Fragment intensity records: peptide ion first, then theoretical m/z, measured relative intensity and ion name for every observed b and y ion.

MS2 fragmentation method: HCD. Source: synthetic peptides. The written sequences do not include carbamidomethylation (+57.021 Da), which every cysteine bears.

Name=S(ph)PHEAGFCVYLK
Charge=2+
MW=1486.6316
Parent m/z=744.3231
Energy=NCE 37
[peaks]
147.113 = 100 y1
260.197 = 75 y2
402.117 = 20 b3
423.260 = 63 y3
522.329 = 17 y4
531.160 = 7 b4
602.197 = 4 b5
612.298 = 26 y10 2+
659.219 = 6 b6
660.824 = 3 y11 2+
682.359 = 16 y5
806.287 = 13 b7
829.428 = 6 y6
886.449 = 15 y7
957.486 = 39 y8
966.318 = 12 b8
1065.386 = 9 b9
1086.529 = 54 y9
1223.588 = 9 y10

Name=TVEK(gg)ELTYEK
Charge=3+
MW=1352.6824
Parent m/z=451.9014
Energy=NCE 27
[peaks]
147.113 = 26 y1
201.123 = 43 b2
270.637 = 3 y4 2+
276.155 = 16 y2
286.656 = 2 b4 2+
327.179 = 3 y5 2+
330.166 = 3 b3
351.177 = 3 b5 2+
407.719 = 1 b6 2+
439.219 = 34 y3
512.769 = 11 y7 2+
539.774 = 54 b8 2+
540.266 = 100 y4
572.304 = 3 b4
577.290 = 17 y8 2+
604.296 = 4 b9 2+
626.825 = 65 y9 2+
653.350 = 29 y5
701.346 = 7 b5
782.393 = 24 y6
814.430 = 2 b6
1024.531 = 2 y7
1078.542 = 1 b8

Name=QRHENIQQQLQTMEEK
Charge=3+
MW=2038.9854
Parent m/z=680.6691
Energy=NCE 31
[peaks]
147.113 = 27 y1
276.155 = 20 y2
285.167 = 10 b2
333.159 = 92 b5 2+
389.701 = 43 b6 2+
405.198 = 22 y3
422.226 = 8 b3
453.731 = 88 b7 2+
503.747 = 10 y8 2+
517.760 = 52 b8 2+
536.238 = 25 y4
551.268 = 32 b4
567.777 = 15 y9 2+
581.789 = 50 b9 2+
637.286 = 58 y5
665.311 = 62 b5
765.345 = 52 y6
778.395 = 58 b6
878.429 = 100 y7
906.454 = 48 b7
1006.487 = 43 y8
1034.513 = 18 b8
1134.546 = 60 y9
1162.571 = 5 b9
1262.604 = 8 y10

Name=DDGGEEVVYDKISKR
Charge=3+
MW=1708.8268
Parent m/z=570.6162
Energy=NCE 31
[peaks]
175.119 = 12 y1
231.061 = 41 b2
288.083 = 8 b3
303.214 = 2 y2
316.216 = 5 y5 2+
345.104 = 4 b4
373.730 = 4 y6 2+
390.246 = 12 y3
455.261 = 23 y7 2+
474.147 = 2 b5
503.330 = 10 y4
504.795 = 32 y8 2+
554.330 = 32 y9 2+
603.189 = 3 b6
618.851 = 46 y10 2+
631.425 = 13 y5
683.372 = 28 y11 2+
702.258 = 2 b7
711.883 = 42 y12 2+
740.394 = 100 y13 2+
746.452 = 13 y6
797.907 = 9 y14 2+
909.515 = 23 y7
1008.584 = 16 y8
1107.652 = 3 y9

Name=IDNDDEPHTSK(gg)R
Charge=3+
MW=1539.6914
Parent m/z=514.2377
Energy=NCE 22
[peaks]
229.118 = 17 b2
343.161 = 2 b3
371.701 = 1 y5 2+
420.228 = 14 y6 2+
458.188 = 2 b4
468.688 = 1 b8 2+
484.749 = 4 y7 2+
504.289 = 1 y3
542.263 = 8 y8 2+
573.215 = 2 b5
599.776 = 10 y9 2+
605.337 = 3 y4
656.797 = 57 y10 2+
702.258 = 3 b6
714.311 = 100 y11 2+
839.448 = 3 y6

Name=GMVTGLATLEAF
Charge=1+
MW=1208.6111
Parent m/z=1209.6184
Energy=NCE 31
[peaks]
166.086 = 20 y1
189.069 = 20 b2
237.123 = 13 y2
288.138 = 29 b3
389.185 = 44 b4
446.207 = 46 b5
559.291 = 100 b6
630.328 = 86 b7
731.376 = 57 b8
844.460 = 21 b9
973.502 = 18 b10

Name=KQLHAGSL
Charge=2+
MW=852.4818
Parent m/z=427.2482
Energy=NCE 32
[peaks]
110.071 = 58 Imm-H
132.102 = 100 y1
219.134 = 98 y2
254.156 = 87 b4 2+
276.155 = 17 y3
289.674 = 32 b5 2+
318.185 = 63 b6 2+
347.193 = 13 y4
361.701 = 52 b7 2+
370.245 = 22 b3
484.251 = 92 y5
507.304 = 82 b4
578.341 = 22 b5
597.336 = 45 y6
635.362 = 40 b6
722.394 = 45 b7
725.394 = 38 y7

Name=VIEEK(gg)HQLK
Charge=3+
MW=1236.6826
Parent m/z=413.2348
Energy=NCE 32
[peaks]
147.113 = 100 y1
213.160 = 28 b2
260.197 = 57 y2
384.230 = 26 y5 2+
388.255 = 33 y3
448.751 = 39 y6 2+
513.272 = 61 y7 2+
525.314 = 69 y4
569.814 = 89 y8 2+
767.452 = 41 y5
896.495 = 41 y6
1025.537 = 45 y7